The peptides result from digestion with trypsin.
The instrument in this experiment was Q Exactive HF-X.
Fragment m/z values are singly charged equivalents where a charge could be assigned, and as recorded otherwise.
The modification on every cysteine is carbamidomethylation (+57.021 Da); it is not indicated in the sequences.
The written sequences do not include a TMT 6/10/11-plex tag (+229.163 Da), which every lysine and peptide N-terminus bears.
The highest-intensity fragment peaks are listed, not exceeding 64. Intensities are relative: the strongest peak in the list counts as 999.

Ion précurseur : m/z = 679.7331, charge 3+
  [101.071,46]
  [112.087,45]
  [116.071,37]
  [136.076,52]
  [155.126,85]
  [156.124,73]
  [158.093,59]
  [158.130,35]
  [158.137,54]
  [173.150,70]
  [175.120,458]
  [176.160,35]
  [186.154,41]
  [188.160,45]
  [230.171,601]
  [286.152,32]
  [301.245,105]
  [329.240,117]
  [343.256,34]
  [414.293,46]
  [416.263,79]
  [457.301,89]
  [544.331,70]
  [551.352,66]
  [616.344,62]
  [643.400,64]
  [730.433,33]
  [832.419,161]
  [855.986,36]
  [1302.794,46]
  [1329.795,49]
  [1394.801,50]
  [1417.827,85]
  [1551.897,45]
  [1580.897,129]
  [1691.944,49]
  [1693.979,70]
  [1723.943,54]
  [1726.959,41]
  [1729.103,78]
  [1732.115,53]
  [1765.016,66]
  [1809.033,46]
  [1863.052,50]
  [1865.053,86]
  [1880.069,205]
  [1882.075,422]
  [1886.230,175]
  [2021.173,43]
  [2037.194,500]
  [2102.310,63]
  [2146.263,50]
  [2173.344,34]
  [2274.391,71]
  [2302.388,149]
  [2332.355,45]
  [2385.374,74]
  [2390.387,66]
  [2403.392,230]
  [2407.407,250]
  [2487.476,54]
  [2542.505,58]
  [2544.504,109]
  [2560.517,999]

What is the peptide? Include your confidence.
1. VQSVSQNKSYLAVR	confident, 99%

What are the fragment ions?
  175.120 y1
  1394.801 y10
  1580.897 y12
  329.240 b1
  457.301 b2
  544.331 b3
  643.400 b4
  730.433 b5
  1329.795 b8
  158.093 y1-NH3
  1691.944 y13-NH3
  301.245 a1
  2037.194 precursor
  101.071 immonium Q
  112.087 immonium R-NH3
  136.076 immonium Y
  230.171 cleaved tag

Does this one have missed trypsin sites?
Total missed: 1 (after K8).

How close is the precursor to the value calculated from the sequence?
Calc. m/z 679.7334, error -0.5 ppm.